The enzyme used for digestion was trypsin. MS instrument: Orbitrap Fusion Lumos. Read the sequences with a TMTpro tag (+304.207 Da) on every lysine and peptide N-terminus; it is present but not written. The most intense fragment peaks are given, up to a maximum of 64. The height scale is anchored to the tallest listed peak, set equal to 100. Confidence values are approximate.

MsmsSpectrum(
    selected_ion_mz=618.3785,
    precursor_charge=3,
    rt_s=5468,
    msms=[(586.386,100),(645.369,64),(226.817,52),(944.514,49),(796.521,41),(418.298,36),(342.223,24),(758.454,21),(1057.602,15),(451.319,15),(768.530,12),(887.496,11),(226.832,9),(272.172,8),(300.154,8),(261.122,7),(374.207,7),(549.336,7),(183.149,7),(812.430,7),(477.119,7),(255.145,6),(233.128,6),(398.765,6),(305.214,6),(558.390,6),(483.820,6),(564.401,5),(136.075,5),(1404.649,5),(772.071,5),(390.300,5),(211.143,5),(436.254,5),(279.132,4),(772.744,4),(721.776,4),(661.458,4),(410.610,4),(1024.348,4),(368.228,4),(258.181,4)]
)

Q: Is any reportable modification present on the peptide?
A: Nope.

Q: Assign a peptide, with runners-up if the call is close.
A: {"LPAPLIGELPYLPR": 0.99}

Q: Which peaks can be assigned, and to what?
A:
586.386 b(3)
645.369 y(5)
944.514 y(8)
796.521 b(5)
418.298 b(1)
758.454 y(6)
1057.602 y(9)
768.530 a(5)
887.496 y(7)
272.172 y(2)
300.154 int(IGE)
261.122 int(PY)
374.207 int(LPY)
549.336 int(PAPLIG)
183.149 int(PL-CO)
255.145 y(2)-NH3
233.128 int(PY-CO)
305.214 cleaved tag
558.390 a(3)
136.075 imm Y
390.300 a(1)
211.143 int(PL)
368.228 y(3)-NH3

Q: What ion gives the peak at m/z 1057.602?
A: At m/z 1057.602 the ion is y(9), which denotes the last 9 residues (IGELPYLPR), charge 1+.

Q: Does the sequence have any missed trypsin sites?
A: None present.

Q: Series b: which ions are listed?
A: b1, b3 and b5.

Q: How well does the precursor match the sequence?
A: m/z calculated: 618.3788. Resulting error: -0.6 ppm.